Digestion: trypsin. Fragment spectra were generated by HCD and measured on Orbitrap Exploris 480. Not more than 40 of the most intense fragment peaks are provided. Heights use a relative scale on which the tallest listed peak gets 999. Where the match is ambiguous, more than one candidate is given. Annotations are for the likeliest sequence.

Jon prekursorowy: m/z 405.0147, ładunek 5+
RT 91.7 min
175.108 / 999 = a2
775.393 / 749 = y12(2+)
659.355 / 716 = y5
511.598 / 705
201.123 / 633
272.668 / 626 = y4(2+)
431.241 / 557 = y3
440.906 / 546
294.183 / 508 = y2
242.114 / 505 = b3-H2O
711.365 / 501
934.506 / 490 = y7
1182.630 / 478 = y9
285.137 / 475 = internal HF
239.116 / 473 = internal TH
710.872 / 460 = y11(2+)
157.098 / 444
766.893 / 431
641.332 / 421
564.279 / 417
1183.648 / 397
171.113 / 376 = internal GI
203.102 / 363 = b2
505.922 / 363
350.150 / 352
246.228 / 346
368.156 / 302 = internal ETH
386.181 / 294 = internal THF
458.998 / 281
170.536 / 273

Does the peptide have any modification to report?
No, there is none to report.

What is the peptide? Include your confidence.
TTGIVETHFTFKDLHFK
Certainty: high, 99%

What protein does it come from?
Guanine nucleotide-binding protein G(i) subunit alpha-1 (Gnai1, B2RSH2), residues 181 to 197; the same sequence is also encoded elsewhere (other genes: 1).

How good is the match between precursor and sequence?
The calculated m/z comes out at 405.0156, for an error of -2.3 ppm.